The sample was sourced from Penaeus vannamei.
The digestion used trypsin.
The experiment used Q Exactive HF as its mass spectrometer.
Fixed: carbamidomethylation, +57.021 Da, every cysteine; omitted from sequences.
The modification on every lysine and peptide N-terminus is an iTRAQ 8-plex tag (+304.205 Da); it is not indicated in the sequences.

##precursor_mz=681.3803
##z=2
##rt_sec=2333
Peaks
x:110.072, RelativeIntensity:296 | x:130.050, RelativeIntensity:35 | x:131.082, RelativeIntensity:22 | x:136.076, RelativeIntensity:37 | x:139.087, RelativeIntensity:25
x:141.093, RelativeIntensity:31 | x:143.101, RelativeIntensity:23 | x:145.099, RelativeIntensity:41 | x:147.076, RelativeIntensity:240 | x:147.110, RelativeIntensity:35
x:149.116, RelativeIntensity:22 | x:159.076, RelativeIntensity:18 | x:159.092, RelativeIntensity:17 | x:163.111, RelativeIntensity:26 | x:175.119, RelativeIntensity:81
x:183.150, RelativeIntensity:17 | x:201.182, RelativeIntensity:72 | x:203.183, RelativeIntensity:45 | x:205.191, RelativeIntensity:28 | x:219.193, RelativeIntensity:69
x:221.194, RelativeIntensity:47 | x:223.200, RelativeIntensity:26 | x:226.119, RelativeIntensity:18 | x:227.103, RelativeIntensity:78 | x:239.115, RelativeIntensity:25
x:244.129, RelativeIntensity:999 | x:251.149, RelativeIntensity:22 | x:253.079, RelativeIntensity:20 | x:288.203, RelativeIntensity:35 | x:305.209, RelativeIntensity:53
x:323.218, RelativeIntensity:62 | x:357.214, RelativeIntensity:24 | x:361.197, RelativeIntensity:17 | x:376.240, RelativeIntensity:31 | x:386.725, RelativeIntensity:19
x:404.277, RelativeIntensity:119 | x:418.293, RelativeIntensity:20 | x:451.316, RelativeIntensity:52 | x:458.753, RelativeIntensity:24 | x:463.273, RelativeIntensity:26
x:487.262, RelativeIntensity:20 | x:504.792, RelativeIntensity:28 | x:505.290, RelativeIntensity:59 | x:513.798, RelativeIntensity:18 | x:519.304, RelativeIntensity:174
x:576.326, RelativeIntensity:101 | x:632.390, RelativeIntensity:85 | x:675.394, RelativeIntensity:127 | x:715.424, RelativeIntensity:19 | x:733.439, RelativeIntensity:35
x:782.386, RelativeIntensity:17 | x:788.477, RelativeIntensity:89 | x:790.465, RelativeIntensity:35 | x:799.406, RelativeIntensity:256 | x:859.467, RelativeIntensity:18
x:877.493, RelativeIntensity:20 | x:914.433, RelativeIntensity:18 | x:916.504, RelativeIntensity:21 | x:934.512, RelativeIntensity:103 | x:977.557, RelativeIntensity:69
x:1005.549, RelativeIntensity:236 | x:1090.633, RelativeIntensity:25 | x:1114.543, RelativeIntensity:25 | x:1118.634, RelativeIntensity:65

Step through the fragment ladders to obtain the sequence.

With m/z 681.3803 and charge 2+, the precursor has a neutral mass of 1360.746 Da.

y ladder as read from the C-terminus, with water plus a proton (19.018) as the base:
y1 147.076: +128.058 = Q
y2 244.129: +97.053 = P
y3 357.214: +113.085 = L/I
How far from the last y ion to MH+? 1004.54 = an unresolved gap

b ions in order from the N-terminus, measured from a proton (1.007):
b1 404.277: +403.270 = V with the terminal +304.21
b2 519.304: +115.027 = D
b3 632.390: +113.086 = L/I
b4 733.439: +101.049 = T
b5 790.465: +57.026 = G
b6 877.493: +87.028 = S
b7 934.512: +57.019 = G
b8 1005.549: +71.037 = A
b9 1118.634: +113.085 = L/I
Whole peptide (MH+, less water) minus the last b ion: 225.11 = a mass that would fit P + Q

Matched to VDITGSGALPQ, 1360.750 Da calc. Note that the steps do not separate L from I.

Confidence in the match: 99%
Annotated peaks: 147.076 [y1], 244.129 [y2], 357.214 [y3], 404.277 [b1], 519.304 [b2], 632.390 [b3], 733.439 [b4], 790.465 [b5], 877.493 [b6], 934.512 [b7], 1005.549 [b8], 1118.634 [b9], 130.050 [y1-NH3], 226.119 [y2-H2O], 227.103 [y2-NH3], 715.424 [b4-H2O], 916.504 [b7-H2O], 977.557 [a8], 1090.633 [a9], 131.082 [int(TG-CO)], 159.076 [int(TG)]